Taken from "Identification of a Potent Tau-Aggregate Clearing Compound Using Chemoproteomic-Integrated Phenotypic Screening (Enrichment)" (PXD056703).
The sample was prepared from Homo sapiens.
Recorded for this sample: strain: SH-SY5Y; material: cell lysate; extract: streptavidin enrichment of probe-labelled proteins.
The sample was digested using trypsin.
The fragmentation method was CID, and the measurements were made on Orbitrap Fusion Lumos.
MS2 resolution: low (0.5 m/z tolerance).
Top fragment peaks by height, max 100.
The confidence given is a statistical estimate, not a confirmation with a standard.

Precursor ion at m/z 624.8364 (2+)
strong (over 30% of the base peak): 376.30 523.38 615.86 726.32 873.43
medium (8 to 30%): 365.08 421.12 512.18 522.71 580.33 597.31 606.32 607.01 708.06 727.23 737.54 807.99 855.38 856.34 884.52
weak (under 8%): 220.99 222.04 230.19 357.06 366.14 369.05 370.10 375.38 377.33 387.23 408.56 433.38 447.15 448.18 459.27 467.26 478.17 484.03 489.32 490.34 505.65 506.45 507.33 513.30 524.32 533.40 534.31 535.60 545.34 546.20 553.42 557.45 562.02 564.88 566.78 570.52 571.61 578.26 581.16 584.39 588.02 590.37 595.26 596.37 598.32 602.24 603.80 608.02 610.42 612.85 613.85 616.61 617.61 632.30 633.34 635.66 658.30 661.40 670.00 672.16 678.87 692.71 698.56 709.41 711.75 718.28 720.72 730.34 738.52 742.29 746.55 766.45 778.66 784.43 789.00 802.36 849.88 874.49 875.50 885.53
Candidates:
1. GFC(+57.02)FITFK(+229.16) (prob. 98%)
Elemental formula: C58[13C]4H90N11[15N]O13S | Mass error: +0.6 ppm | Bond coverage: 5 of 7 | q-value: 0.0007 | Source protein: Heterogeneous nuclear ribonucleoprotein D0 (HNRNPD, Q14103) | Protein positions: 224-231
Explained peaks: 365.08 -> b3 | 366.14 -> b3 13C | 376.30 -> y1 | 377.33 -> y1 13C | 512.18 -> b4 | 513.30 -> b4 13C | 522.71 -> y6²⁺ | 523.38 -> y2 | 524.32 -> y2 13C | 597.31 -> a5 | 606.32 -> y3-H2O | 615.86 -> precursor-H2O²⁺ | 726.32 -> b6 | 727.23 -> b6 13C | 737.54 -> y4 | 738.52 -> y4 13C | 855.38 -> b7-H2O | 856.34 -> b7-H2O 13C | 873.43 -> b7 | 874.49 -> b7 13C | 884.52 -> y5 | 885.53 -> y5 13C